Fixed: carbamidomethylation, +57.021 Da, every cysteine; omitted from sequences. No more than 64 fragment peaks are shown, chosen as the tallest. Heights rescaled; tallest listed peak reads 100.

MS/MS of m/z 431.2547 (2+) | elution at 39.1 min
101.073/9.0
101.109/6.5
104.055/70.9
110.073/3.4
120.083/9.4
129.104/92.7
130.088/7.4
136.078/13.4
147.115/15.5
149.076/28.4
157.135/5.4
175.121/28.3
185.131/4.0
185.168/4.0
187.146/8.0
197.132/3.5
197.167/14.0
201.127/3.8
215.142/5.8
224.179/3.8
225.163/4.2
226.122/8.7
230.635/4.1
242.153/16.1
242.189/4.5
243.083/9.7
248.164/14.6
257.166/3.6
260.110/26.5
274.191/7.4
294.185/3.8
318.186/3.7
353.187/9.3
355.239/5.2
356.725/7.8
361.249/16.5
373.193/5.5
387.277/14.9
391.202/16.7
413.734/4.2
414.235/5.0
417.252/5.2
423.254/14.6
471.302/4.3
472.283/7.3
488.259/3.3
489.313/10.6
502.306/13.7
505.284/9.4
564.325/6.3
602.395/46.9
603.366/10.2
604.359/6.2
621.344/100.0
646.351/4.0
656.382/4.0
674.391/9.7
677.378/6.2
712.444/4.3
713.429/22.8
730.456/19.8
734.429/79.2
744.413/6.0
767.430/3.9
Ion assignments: 147.12 is y(1) +K | 248.16 is y(2) +T | 361.25 is y(3) +L | 489.31 is y(4) +Q | 602.40 is y(5) +I | 730.46 is y(6) +Q | 260.11 is b(2) +MQ | 373.19 is b(3) +I | 129.10 is y(1)-H2O | 130.09 is y(1)-NH3 | 471.30 is y(4)-H2O | 472.28 is y(4)-NH3 | 712.44 is y(6)-H2O | 713.43 is y(6)-NH3 | 356.73 is y(6)-H2O²⁺ | 243.08 is b(2)-NH3 | 355.24 is int(IQL) | 101.07 is immonium Q | 101.11 is immonium K | 104.06 is immonium M
Peptide: MQIQLTK
Reliability: high
PTMs: none; Chemical formula: C37H68N10O11S; Error: +18.4 ppm; Intensity explained: 44%; From protein: Diaminopimelate epimerase (dapF, A0AAW9K2Y6); Taxon: Carnobacterium maltaromaticum; Observed mass: 860.495 Da; Residues whose order the peaks leave open: none

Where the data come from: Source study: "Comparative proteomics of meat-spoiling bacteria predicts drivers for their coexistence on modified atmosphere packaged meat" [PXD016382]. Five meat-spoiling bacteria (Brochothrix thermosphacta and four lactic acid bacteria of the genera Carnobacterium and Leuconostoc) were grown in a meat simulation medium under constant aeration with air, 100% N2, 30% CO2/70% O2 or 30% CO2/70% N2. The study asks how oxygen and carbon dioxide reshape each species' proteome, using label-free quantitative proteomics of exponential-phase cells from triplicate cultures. Sample details: material: bacterial cells; medium: meat simulation medium; time: exponential growth phase. The digest was prepared with trypsin. Precursors were fragmented using HCD; instrument: Q Exactive HF-X.